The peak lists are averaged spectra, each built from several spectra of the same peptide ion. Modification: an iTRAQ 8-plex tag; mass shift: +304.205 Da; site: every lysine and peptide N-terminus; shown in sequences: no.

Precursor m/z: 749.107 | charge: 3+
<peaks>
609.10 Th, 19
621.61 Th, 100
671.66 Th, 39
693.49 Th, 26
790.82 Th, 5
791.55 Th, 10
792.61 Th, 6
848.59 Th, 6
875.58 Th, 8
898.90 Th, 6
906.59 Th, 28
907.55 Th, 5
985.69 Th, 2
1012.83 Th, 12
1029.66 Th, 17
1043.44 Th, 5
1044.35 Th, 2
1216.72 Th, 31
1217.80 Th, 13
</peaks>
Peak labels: 693.49 -> y3 +IEK; 1216.72 -> y8; 609.10 -> y8++; 791.55 -> b4; 1029.66 -> b6 +TH; 621.61 -> b8++ +PD; 875.58 -> b5-NH3; 792.61 -> b4 isotope; 1217.80 -> y8 isotope
Assignment: LFLLTHPDVPDIEK
Match confidence: 90%
Other contenders: nothing close
Chemical formula: C91[13C]14H169N23[15N]2O28 | Calculated monoisotopic mass: 2244.2979 Da | Intensity explained: 68% | Species: Arabidopsis thaliana

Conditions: Taxonomy: Arabidopsis thaliana. Dissociation method: CID. Expect fragment mass errors of up to 0.5 m/z.